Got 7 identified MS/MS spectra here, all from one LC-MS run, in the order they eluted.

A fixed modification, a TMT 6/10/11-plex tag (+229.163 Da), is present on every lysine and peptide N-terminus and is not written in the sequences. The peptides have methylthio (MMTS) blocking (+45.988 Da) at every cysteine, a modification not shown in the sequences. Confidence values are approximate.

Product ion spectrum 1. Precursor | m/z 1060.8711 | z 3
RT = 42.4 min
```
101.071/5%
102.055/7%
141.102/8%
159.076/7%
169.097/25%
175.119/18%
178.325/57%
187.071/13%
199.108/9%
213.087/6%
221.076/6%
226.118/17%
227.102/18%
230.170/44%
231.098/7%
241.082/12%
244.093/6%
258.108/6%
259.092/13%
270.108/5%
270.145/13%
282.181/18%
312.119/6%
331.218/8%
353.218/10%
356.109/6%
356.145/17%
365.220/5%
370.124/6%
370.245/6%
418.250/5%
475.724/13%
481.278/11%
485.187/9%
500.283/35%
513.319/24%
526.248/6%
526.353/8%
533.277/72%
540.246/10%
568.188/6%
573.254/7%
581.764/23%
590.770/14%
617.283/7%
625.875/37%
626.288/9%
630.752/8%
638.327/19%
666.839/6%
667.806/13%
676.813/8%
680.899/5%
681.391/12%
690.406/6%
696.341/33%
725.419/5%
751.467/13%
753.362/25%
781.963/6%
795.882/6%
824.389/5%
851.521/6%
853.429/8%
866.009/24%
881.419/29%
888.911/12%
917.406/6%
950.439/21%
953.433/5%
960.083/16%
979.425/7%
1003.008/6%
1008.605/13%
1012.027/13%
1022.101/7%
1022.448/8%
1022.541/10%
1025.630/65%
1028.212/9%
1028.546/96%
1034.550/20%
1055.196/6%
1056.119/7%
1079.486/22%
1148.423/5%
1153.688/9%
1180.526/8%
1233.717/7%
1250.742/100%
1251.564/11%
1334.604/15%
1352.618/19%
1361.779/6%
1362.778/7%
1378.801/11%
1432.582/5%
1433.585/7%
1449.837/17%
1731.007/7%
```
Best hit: TSDYGQS(+79.97)ETATPALAQPQPAKPVER [0.99]
Mass error: +0.3 ppm | Cleavages seen: 15 of 24
Ions assigned: 101.071 = immonium Q, 102.055 = immonium E, 141.102 = PA-CO internal, 169.097 = PA internal, 175.119 = y1, 199.108 = TP internal, 213.087 = ET-H2O internal, 226.118 = QP internal, 230.170 = tag ion, 231.098 = ET internal, 270.145 = ATP internal, 282.181 = PAL internal, 331.218 = b1, 353.218 = PALA internal, 418.250 = b2, 481.278 = PALAQ internal, 500.283 = y4, 513.319 = y7^2+, 526.353 = PAK internal, 533.277 = b3, 625.875 = y9^2+, 680.899 = y10-H2O^2+, 681.391 = y10-NH3^2+, 696.341 = b4, 725.419 = y11^2+, 751.467 = PQPAK internal, 753.362 = b5, 781.963 = y12^2+, 851.521 = PAKPVE internal, 853.429 = a6, 866.009 = y14^2+, 881.419 = b6, 950.439 = b7-H3PO4, 1008.605 = y7-NH3, 1025.630 = y7, 1028.212 = precursor-H3PO4^3+, 1055.196 = precursor-NH3^3+, 1079.486 = b8-H3PO4, 1153.688 = y8, 1180.526 = b9-H3PO4, 1233.717 = y9-NH3, 1250.742 = y9, 1251.564 = b10-H3PO4, 1352.618 = b11-H3PO4, 1361.779 = y10-NH3, 1362.778 = y10-NH3 isotope, 1378.801 = y10, 1432.582 = b11-H2O, 1433.585 = b11-H2O isotope, 1449.837 = y11, 1731.007 = y14

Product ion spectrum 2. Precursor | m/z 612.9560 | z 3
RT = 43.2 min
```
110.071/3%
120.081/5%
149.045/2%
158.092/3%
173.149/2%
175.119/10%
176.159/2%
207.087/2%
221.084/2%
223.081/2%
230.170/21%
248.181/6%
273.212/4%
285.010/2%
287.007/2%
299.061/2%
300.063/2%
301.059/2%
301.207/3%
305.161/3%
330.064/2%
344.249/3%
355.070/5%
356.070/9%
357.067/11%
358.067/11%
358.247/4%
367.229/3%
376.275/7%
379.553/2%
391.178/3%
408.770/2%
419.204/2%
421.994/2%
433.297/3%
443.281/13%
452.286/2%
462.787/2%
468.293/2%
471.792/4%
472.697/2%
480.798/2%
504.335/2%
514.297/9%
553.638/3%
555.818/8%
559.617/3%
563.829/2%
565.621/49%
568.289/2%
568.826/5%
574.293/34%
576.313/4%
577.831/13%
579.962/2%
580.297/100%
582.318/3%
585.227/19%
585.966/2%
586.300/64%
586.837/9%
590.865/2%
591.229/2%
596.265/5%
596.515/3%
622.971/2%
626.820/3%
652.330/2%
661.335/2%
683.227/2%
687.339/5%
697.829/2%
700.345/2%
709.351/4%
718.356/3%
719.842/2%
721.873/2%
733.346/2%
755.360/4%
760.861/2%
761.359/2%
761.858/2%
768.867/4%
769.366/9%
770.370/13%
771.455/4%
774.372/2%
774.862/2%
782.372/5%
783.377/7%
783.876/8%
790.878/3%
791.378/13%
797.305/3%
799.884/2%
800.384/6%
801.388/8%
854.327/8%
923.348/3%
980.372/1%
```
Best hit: AGKTS(+79.97)GPDCNFR [0.98]
Mass error: -0.2 ppm | Cleavages seen: 7 of 11 | Protein match: Titin (Ttn, A2ASS6)
Ions assigned: 120.081 = immonium F, 158.092 = y1-NH3, 175.119 = y1, 230.170 = tag ion, 273.212 = a1, 301.207 = b1, 305.161 = y2-NH3, 358.247 = b3^2+, 408.770 = b4^2+, 419.204 = y3-NH3, 443.281 = b5-H3PO4^2+, 471.792 = b6-H3PO4^2+, 577.831 = b8-H3PO4^2+, 580.297 = precursor-H3PO4^3+, 585.227 = y4, 626.820 = b8^2+, 652.330 = b9-H3PO4^2+, 683.227 = y5-NH3, 709.351 = b10-H3PO4^2+, 719.842 = y11-H3PO4^2+, 797.305 = y6, 854.327 = y7, 923.348 = y8-H3PO4

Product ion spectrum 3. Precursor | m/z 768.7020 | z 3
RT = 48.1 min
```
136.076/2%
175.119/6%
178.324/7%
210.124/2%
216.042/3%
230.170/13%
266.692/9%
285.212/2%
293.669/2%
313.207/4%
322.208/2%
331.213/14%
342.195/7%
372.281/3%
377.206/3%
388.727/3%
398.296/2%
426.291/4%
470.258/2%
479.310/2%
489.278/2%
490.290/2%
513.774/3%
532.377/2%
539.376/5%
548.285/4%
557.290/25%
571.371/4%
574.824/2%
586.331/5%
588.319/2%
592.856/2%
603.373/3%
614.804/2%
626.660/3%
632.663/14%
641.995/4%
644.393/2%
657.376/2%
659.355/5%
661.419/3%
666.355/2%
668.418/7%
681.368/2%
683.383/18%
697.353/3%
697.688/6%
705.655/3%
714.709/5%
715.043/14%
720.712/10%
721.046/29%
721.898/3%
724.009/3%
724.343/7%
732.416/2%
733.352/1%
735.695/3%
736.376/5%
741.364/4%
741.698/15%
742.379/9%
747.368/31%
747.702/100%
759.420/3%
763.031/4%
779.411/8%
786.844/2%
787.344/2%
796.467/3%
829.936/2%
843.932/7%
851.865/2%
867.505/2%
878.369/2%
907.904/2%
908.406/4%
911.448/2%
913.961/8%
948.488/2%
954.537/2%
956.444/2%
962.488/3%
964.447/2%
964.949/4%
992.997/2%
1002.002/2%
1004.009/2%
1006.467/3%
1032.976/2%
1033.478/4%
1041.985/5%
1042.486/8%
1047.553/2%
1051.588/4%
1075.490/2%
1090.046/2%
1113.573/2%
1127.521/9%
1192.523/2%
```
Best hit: M(+15.99)LLEY(+79.97)TDSSYDEKR [0.85]; alternatively M(+15.99)LLEYT(+79.97)DSSYDEKR [0.10]
Localization is not certain.
Mass error: +1.9 ppm | Cleavages seen: 12 of 13 | Protein match: Glutathione S-transferase Mu 1 (Gstm1, P10649)
Ions assigned (first sequence): 136.076 = immonium Y, 175.119 = y1, 216.042 = immonium Y(ph), 230.170 = tag ion, 266.692 = y2^2+, 322.208 = y3-H2O^2+, 331.213 = y3^2+, 377.206 = b1, 388.727 = y4^2+, 426.291 = b2-CH4SO, 470.258 = y5^2+, 490.290 = b2, 513.774 = y6^2+, 532.377 = y2, 539.376 = b3-CH4SO, 548.285 = y7-H2O^2+, 557.290 = y7^2+, 603.373 = b3, 614.804 = y8^2+, 644.393 = y3-NH3, 661.419 = y3, 668.418 = b4-CH4SO, 732.416 = b4, 747.368 = precursor-CH4SO^3+, 759.420 = y4-NH3, 763.031 = precursor-NH3^3+, 786.844 = y10^2+, 787.344 = y10^2+ isotope, 907.904 = y12^2+, 908.406 = y12^2+ isotope, 911.448 = b5-CH4SO, 964.447 = y13^2+, 964.949 = y13^2+ isotope, 1113.573 = y7, 1127.521 = b7-CH4SO

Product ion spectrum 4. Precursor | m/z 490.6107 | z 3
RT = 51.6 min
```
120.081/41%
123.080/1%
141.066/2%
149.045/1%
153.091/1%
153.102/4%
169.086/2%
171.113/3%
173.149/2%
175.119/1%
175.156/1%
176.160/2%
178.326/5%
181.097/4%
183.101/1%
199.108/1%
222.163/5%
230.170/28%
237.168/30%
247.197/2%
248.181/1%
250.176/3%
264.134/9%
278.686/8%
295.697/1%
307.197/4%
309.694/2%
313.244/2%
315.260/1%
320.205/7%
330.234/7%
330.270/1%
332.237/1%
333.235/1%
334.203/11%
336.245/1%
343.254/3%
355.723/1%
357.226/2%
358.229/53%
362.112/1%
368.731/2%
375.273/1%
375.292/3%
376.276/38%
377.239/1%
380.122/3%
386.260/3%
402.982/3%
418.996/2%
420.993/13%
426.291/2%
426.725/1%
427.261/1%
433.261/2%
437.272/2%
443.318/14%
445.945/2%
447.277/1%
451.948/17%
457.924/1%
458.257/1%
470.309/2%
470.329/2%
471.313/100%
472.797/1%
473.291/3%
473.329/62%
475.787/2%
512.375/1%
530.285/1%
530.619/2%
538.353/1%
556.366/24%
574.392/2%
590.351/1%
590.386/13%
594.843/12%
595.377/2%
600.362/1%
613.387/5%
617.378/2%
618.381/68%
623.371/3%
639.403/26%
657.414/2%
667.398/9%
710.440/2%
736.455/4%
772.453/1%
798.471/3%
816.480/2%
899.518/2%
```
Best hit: QIFPTT(+79.97)PK [0.99]
Mass error: +0.4 ppm | Cleavages seen: 6 of 7 | Protein match: Cardiomyopathy-associated protein 5 (Cmya5, Q70KF4)
Ions assigned: 120.081 = immonium F, 171.113 = PT-CO internal, 181.097 = PT-H2O internal, 199.108 = PT internal, 230.170 = tag ion, 237.168 = y2^2+, 278.686 = y3-H3PO4^2+, 330.234 = a1, 358.229 = b1, 362.112 = PTT(+79.97)-H2O internal, 376.276 = y1, 380.122 = PTT(+79.97) internal, 426.725 = y5^2+, 443.318 = a2, 471.313 = b2, 473.329 = y2, 556.366 = y3-H3PO4, 590.386 = a3, 618.381 = b3, 657.414 = y4-H3PO4, 798.471 = b5-H2O, 816.480 = b5, 899.518 = b6-H3PO4

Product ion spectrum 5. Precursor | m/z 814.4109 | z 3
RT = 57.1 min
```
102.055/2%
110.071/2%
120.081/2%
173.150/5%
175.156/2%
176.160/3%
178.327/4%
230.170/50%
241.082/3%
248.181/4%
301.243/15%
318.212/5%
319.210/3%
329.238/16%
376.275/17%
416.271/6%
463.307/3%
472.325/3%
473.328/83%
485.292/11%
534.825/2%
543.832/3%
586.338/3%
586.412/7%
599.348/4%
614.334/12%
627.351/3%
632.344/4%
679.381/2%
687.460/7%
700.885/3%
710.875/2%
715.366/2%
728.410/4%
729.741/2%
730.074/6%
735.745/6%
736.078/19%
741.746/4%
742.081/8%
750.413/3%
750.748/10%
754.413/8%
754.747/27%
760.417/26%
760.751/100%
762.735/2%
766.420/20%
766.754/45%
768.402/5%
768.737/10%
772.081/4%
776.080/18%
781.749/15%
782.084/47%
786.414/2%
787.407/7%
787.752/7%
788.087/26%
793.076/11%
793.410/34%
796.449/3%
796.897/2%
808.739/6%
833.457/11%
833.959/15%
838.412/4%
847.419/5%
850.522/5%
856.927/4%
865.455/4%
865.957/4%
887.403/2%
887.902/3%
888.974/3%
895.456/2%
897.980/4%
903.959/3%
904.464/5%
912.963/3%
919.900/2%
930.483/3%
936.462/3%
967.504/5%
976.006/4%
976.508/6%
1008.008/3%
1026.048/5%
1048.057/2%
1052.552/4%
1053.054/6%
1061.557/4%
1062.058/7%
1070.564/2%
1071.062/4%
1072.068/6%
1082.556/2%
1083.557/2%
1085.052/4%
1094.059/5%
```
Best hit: VSS(+79.97)EPKECM(+15.99)YTIPK [0.95]
Mass error: +1.9 ppm | Cleavages seen: 8 of 13 | Protein match: Titin (Ttn, A2ASS6)
Ions assigned: 102.055 = immonium E, 230.170 = tag ion, 301.243 = a1, 329.238 = b1, 376.275 = y1, 416.271 = b2, 473.328 = y2, 485.292 = b3-H3PO4, 534.825 = b6-H3PO4^2+, 586.412 = y3, 599.348 = b7-H3PO4^2+, 614.334 = b4-H3PO4, 687.460 = y4, 781.749 = precursor-H3PO4^3+, 793.076 = precursor-CH4SO^3+, 808.739 = precursor-NH3^3+, 833.457 = y10-CH4SO^2+, 833.959 = y10-CH4SO^2+ isotope, 850.522 = y5, 865.455 = y10^2+, 865.957 = y10^2+ isotope, 919.900 = b11-NH3^2+, 1008.008 = y13-H3PO4^2+, 1082.556 = y7-CH4SO, 1083.557 = y7-CH4SO isotope

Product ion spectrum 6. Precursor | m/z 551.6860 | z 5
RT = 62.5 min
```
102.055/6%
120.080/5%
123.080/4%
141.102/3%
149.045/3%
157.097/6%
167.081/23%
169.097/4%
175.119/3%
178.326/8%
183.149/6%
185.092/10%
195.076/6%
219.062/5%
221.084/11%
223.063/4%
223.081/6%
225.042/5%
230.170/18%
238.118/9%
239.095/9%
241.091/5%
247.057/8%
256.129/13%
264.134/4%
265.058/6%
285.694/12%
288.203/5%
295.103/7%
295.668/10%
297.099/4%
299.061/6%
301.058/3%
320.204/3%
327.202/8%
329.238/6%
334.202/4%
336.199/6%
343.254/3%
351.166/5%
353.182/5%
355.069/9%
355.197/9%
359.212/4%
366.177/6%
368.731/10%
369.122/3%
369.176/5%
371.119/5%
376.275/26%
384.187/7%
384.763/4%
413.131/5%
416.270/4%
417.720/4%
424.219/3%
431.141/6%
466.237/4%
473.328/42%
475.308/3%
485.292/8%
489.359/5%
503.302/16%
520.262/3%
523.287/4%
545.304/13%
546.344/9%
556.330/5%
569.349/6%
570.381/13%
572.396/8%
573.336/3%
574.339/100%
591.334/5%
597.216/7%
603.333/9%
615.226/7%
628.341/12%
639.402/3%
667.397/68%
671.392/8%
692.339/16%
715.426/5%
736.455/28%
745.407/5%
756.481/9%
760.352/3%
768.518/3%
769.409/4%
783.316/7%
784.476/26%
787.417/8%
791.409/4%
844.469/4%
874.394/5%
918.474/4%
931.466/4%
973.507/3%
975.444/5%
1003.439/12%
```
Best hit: VSSAPIPCPSPSPAPSAVPS(+79.97)PPK [0.99]
Mass error: -0.1 ppm | Cleavages seen: 10 of 22 | Protein match: BAG family molecular chaperone regulator 3 (Bag3, Q9JLV1)
Ions assigned: 230.170 = tag ion, 238.118 = SAP-H2O internal, 256.129 = SAP internal, 285.694 = y3^2+, 320.204 = y4-H3PO4^2+, 329.238 = b1, 353.182 = PSPA internal, 355.197 = PSAV internal, 368.731 = y5-H3PO4^2+, 369.176 = PSPS internal, 376.275 = y1, 416.270 = b2, 417.720 = y5^2+, 424.219 = PAPSA internal, 431.141 = PCPS internal, 473.328 = y2, 475.308 = a3, 485.292 = b3-H2O, 503.302 = b3, 523.287 = PAPSAV internal, 546.344 = a4, 556.330 = b4-H2O, 570.381 = y3, 574.339 = b4, 615.226 = PCPSPS internal, 639.402 = y4-H3PO4, 671.392 = b5, 736.455 = y5-H3PO4, 756.481 = a6, 784.476 = b6

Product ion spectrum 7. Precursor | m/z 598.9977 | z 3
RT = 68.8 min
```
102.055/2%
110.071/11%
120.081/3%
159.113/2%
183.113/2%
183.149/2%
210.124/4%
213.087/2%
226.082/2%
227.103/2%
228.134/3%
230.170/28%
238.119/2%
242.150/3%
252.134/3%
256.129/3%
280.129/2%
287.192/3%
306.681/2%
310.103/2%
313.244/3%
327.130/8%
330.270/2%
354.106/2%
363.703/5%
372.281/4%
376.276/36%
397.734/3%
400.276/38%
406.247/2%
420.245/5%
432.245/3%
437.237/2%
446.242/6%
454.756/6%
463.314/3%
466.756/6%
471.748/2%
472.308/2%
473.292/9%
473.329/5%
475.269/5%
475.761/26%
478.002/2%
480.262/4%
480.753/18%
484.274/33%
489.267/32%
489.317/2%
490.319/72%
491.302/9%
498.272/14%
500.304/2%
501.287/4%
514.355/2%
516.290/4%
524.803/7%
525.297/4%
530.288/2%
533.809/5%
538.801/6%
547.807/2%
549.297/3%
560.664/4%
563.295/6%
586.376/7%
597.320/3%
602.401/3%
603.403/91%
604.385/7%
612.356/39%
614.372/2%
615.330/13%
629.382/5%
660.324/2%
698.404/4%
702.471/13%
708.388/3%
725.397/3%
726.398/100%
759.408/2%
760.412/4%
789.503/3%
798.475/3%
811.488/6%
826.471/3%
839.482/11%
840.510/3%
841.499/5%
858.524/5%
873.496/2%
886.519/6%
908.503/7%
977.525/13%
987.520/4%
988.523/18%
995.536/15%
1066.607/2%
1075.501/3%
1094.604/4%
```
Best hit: GLPDNIS(+79.97)SVLNK [0.99]
Mass error: +1.0 ppm | Cleavages seen: 10 of 11 | Protein match: UTP--glucose-1-phosphate uridylyltransferase (Ugp2, Q91ZJ5)
Ions assigned: 213.087 = PD internal, 228.134 = NI internal, 230.170 = tag ion, 287.192 = b1, 327.130 = PDN internal, 354.106 = S(+79.97)SV internal, 372.281 = a2, 376.276 = y1, 400.276 = b2, 472.308 = y2-H2O, 473.292 = y2-NH3, 490.319 = y2, 586.376 = y3-NH3, 603.403 = y3, 612.356 = b4, 698.404 = a5, 702.471 = y4, 708.388 = b5-H2O, 726.398 = b5, 789.503 = y5, 811.488 = a6, 839.482 = b6, 858.524 = y6-H3PO4, 908.503 = b7-H3PO4, 995.536 = b8-H3PO4, 1075.501 = b8-H2O, 1094.604 = b9-H3PO4

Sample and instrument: Organism(s): Mus musculus. The sample: strain: C57BL/6J; material: quadriceps muscle; extract: TiO2 phosphopeptide enrichment (acetyl-lysine flow-through); sex: male; mixed groups: young, aged, aged + Corylin, pooled reference. Digestion protease: trypsin. The instrument used was Orbitrap Fusion Lumos.